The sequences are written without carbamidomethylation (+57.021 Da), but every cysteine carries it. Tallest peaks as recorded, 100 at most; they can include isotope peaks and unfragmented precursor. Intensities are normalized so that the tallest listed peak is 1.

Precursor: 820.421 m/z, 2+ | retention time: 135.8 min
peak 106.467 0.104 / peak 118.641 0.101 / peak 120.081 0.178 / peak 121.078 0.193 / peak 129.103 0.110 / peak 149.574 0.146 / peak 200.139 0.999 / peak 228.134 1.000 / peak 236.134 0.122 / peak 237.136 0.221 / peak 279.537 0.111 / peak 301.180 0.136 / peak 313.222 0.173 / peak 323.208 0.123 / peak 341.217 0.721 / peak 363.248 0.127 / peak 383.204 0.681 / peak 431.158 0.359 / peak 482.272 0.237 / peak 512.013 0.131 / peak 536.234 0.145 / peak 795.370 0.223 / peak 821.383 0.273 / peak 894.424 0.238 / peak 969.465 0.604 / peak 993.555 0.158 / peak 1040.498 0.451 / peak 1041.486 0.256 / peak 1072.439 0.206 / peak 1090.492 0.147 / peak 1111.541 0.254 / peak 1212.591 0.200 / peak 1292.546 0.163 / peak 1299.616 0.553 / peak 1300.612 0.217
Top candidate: NLLSTAAGSEDVVHVQ [confident]
Modifications: none
Formula: C69H114N20O26
Monoisotopic mass: 1638.8213 Da
Matched intensity: 69%
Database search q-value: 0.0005
Order taken from the database: N1-L2, G8-V12, H14-Q16
Peak annotations: y3 383.204, y4 482.272, y9 969.465, y10 1040.498, y11 1111.541, y12 1212.591, y13 1299.616, b2 228.134, b3 341.217, y8-H2O 894.424, b3-H2O 323.208, b11-H2O 1041.486, a2 200.139, a3 313.222, internal-VH 237.136, y13 isotope 1300.612

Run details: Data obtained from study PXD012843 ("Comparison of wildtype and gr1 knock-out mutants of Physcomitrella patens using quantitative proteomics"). The sample was sourced from Physcomitrium patens. The study asks how loss of the plastid/mitochondrial glutathione reductase GR1 affects the moss proteome and redox balance. Wild-type background (redox sensor line) and gr1 knockout protonema were metabolically labelled with 15N and mixed, under low light or after 1 h of high light, with one label swap per light condition. Sample conditions: material: protonema; treatment: low light; mixed genotypes: wild type background (plastid roGFP2 sensor line) and gr1 knockout. The protease used was trypsin. The measurements used Q Exactive as the mass spectrometer and HCD for fragmentation.